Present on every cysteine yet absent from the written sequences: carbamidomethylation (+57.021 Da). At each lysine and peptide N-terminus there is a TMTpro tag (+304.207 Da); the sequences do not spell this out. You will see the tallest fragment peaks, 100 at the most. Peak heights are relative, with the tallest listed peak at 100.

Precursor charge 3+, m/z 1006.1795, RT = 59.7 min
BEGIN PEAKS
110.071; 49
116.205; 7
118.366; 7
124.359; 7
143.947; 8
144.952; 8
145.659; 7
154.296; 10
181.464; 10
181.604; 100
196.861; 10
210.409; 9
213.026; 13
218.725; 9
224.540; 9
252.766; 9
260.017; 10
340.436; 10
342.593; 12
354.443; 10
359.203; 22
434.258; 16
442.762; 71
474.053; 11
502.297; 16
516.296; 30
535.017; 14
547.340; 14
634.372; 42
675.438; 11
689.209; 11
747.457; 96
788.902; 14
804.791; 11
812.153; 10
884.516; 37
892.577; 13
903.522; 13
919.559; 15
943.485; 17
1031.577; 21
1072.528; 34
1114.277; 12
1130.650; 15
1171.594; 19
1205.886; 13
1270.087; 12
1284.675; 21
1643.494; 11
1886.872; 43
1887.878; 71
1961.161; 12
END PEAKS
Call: ELSIHFVPGCCQLVEEEVNIPSR (confidence 99%)
Modified residues: only the fixed ones | Calculated mass: 3015.5119 Da | Matched intensity: 57% | Source protein: Methionine adenosyltransferase 2 subunit beta (Mat2b, Q99LB6) | Residues: 7-29 | Taxon: Mus musculus | Residues the ladder does not order: P8-Q12, E16-I20, P21-R23
Peak annotations: 110.071: Imm-H; 359.203: y_3; 434.258: b_1; 442.762: b_5++; 516.296: b_6++; 547.340: b_2; 634.372: b_3; 747.457: b_4; 884.516: b_5; 943.485: y_8; 1031.577: b_6; 1072.528: y_9; 1130.650: b_7; 1171.594: y_10; 1284.675: y_11; 1886.872: y_16; 1887.878: y_16 M+1

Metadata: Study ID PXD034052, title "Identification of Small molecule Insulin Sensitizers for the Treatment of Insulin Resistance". Species of origin: Mus musculus. Experimental condition: multiplex: pooled TMTpro-16plex channels of mixed experimental conditions. Proteins were proteolysed with trypsin. MS instrument: Orbitrap Eclipse | fragmentation: HCD.